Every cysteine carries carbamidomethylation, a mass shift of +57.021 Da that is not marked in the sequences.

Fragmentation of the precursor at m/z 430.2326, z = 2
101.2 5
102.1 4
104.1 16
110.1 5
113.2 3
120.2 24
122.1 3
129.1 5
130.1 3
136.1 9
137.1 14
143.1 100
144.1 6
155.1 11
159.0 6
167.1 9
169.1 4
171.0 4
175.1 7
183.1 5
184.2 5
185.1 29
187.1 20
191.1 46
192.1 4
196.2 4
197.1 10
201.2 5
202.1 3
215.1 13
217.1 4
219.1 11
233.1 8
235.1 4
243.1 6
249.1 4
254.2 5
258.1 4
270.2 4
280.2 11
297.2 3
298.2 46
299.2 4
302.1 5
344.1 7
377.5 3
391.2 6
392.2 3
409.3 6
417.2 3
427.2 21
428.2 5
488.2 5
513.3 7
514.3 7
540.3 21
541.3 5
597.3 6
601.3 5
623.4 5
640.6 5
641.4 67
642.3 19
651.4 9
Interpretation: SMTLEIR[Label:13C(6)15N(4)], 99%
Formula: C29[13C]6H64N6[15N]4O12S
Precursor mass error: -0.2 ppm
From protein: Succinate dehydrogenase [ubiquinone] flavoprotein subunit, mitochondrial (SDHA, P31040)
Position in protein: 346-352
Measured neutral mass: 858.451 Da
Order taken from the database: S1-M2
Identified fragments: [(185.1, "y1"), (298.2, "y2"), (427.2, "y3"), (540.3, "y4"), (641.4, "y5"), (219.1, "b2"), (167.1, "y1-H2O"), (280.2, "y2-H2O"), (409.3, "y3-H2O"), (623.4, "y5-H2O"), (201.2, "b2-H2O"), (302.1, "b3-H2O"), (191.1, "a2"), (104.1, "immonium M"), (428.2, "y3 iso1"), (541.3, "y4 iso1"), (642.3, "y5 iso1")]

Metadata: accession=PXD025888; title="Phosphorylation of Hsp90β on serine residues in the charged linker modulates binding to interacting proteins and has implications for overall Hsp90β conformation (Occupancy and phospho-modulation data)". Organism of origin: Homo sapiens. Instrument = Orbitrap Fusion. MS2 resolution: low (0.5 m/z tolerance).